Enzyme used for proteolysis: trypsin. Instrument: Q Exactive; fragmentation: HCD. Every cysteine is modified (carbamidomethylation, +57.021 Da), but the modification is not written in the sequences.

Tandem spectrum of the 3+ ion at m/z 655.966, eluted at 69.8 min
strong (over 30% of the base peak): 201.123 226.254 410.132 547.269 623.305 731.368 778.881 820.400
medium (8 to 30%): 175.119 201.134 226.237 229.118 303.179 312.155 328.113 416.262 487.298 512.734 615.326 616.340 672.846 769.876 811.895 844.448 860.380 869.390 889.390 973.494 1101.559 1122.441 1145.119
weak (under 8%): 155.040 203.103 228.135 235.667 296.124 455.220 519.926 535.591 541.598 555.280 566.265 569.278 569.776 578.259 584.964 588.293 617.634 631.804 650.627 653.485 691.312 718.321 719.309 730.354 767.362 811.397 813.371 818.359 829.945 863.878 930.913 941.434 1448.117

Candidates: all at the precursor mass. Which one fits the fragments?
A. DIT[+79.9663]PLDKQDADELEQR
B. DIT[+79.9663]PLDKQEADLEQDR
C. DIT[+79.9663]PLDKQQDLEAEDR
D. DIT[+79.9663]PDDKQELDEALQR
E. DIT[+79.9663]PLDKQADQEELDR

It's D: DIT[+79.9663]PDDKQELDEALQR. Matched b and y ions stand at 7 for A, 6 for B, 6 for C, 17 for D and 6 for E.

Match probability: 99%
Peaks accounted for:
y1: 175.119
a2: 201.123
b2: 229.118
y2: 303.179
b3-H3PO4: 312.155
int. PDD: 328.113
b3: 410.132
y3: 416.262
y4: 487.298
b9-H3PO4^2: 512.734
b10-H3PO4^2: 569.278
b10-H3PO4^2 M+1: 569.776
y10^2: 615.326
y5: 616.340
precursor-H3PO4^3: 623.305
y11^2: 672.846
b12-H3PO4^2: 691.312
y12^2: 730.354
y6: 731.368
b7-H3PO4: 767.362
y13-H2O^2: 769.876
y13^2: 778.881
y14-H3PO4^2: 820.400
y7: 844.448
y14-H2O^2: 860.380
y14^2: 869.390
y8: 973.494
y9: 1101.559
b9: 1122.441